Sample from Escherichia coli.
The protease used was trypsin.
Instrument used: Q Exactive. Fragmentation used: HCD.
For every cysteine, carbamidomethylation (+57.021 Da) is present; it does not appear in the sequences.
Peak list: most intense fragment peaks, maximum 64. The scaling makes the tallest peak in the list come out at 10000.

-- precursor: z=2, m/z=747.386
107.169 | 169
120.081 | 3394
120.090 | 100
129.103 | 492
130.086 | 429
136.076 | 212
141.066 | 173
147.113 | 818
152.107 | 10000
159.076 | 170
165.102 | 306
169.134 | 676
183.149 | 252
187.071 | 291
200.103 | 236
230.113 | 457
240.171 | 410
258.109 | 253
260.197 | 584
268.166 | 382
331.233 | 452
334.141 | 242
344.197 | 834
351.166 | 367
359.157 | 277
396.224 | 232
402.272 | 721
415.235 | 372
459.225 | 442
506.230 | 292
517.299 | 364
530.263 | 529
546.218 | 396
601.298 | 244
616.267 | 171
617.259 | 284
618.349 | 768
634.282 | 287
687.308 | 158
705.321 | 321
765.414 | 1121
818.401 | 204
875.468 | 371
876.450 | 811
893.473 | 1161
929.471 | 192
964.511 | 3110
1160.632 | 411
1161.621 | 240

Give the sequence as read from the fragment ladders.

The neutral mass is 1492.757 Da for the 2+ precursor at m/z 747.386.

y series, read from the C-terminus, beginning at water plus a proton (19.018):
y1 147.113: +128.095 = K
y2 260.197: +113.084 = L/I
y3 331.233: +71.036 = A
y4 402.272: +71.039 = A
y5 517.299: +115.027 = D
y6 618.349: +101.050 = T
y7 765.414: +147.065 = F
y8 893.473: +128.059 = Q
y9 964.511: +71.038 = A
y ion 1160.632: +196.121 = possibly P + V (order not shown)
MH+ - last y ion: 333.13 = possibly F + W, or M(+15.99) + W (order not shown)

b series, read from the N-terminus, beginning at a proton (1.007):
b ion 187.071: +186.064 = possibly W, or A + D, or E + G (order not shown)
b ion 334.141: +147.070 = F
b ion 530.263: +196.122 = possibly P + V (order not shown)
b ion 601.298: +71.035 = A

These steps get as far as {186.064}F{196.122}AQFTDAALK, leaving the gaps open. Each L may be isoleucine.

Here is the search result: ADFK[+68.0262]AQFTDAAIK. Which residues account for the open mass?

186.064 = AD (calculated 186.064)
196.122 = K[+68.0262] (calculated 196.121)
The peptide's calculated mass is 1492.756 Da.

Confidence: 90%
Interpreted peaks:
- 120.081: immonium F
- 964.511: y9
- 893.473: y8
- 765.414: y7
- 344.197: internal FK[+68.0262]
- 147.113: y1
- 876.450: y8-NH3
- 618.349: y6
- 402.272: y4
- 260.197: y2
- 530.263: b4
- 129.103: y1-H2O
- 331.233: y3
- 459.225: internal DFK[+68.0262]
- 130.086: y1-NH3
- 1160.632: y10
- 240.171: internal K[+68.0262]A-CO
- 268.166: internal K[+68.0262]A
- 415.235: internal FK[+68.0262]A
- 875.468: y8-H2O
- 517.299: y5
- 187.071: b2
- 359.157: internal TDAA
- 258.109: internal DAA
- 601.298: b5
- 334.141: b3
- 200.103: internal AQ
- 396.224: internal K[+68.0262]AQ
- 159.076: a2